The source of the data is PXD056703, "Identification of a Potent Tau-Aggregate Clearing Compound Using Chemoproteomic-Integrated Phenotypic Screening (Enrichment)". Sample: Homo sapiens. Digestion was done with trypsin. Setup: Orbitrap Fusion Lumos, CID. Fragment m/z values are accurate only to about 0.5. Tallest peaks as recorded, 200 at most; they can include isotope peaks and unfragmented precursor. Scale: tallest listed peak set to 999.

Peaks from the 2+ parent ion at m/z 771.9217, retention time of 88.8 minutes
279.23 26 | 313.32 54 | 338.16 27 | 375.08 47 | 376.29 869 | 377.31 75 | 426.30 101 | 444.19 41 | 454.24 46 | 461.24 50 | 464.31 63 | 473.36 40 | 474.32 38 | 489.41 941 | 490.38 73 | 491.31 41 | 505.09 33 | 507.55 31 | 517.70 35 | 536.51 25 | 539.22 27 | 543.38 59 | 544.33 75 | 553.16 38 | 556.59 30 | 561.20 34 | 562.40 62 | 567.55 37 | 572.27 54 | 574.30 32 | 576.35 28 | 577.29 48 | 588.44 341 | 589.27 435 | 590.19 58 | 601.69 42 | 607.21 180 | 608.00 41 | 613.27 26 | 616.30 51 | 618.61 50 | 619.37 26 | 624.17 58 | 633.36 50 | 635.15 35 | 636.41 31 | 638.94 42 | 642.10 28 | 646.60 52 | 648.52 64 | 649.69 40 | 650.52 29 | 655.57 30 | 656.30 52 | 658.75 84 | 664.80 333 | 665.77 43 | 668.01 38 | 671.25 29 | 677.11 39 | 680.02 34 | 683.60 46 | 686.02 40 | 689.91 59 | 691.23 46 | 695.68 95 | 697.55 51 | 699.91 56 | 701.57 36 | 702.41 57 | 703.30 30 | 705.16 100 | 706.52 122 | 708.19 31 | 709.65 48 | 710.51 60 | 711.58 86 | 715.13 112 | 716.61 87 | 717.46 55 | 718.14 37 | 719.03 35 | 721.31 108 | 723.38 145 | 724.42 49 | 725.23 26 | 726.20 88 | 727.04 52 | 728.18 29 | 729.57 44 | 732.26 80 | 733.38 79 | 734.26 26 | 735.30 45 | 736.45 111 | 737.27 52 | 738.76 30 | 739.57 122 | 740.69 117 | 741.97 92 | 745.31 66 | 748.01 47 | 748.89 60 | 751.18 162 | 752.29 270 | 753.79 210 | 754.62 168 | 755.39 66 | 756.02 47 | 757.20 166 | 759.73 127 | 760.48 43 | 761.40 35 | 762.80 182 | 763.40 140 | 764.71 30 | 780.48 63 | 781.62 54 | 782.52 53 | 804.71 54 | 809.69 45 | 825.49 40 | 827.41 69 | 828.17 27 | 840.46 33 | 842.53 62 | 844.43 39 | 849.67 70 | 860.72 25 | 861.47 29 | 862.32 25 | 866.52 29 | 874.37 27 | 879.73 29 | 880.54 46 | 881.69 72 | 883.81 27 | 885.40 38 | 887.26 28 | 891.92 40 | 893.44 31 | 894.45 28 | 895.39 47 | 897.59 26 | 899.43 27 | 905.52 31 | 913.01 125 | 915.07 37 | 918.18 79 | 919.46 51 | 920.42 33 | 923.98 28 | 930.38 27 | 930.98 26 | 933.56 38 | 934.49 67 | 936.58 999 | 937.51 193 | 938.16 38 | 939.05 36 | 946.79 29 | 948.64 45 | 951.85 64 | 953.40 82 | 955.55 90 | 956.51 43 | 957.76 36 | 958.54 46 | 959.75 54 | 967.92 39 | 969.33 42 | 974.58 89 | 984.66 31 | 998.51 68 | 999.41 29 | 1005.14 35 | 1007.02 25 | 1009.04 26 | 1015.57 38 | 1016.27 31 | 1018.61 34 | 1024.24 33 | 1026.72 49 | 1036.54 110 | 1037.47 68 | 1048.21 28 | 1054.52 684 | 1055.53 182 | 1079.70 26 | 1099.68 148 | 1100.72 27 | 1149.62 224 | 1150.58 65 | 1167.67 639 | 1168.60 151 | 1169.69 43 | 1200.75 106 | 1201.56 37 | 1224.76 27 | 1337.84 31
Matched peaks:
y1 376.29
y1 13C 377.31
b4-H2O 426.30
b4 444.19
y2 489.41
y2 13C 490.38
y3 588.44
b5-H2O 589.27
b5 607.21
y9(2+) 664.80
y4 716.61
b6-H2O 752.29
precursor-H2O(2+) 762.80
b7 827.41
y6 936.58
y6 13C 937.51
b8 955.55
b8 13C 956.51
b9-H2O 1036.54
b9 1054.52
b9 13C 1055.53
y7 1099.68
y7 13C 1100.72
b10-H2O 1149.62
b10 1167.67
b10 13C 1168.60
y8 1200.75
y8 13C 1201.56
Best match: DVQTYYGQVLK[TMT6plex]
Chance of being right: 99%
Modifications: a TMT 6/10/11-plex tag on K11
Monoisotopic mass: 1541.8292 Da
Error: -0.3 ppm
Cleavages seen: 8 of 10
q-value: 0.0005
Measured neutral mass: 1541.829 Da
Stretches of unproven order: D1-V2, Y6-G7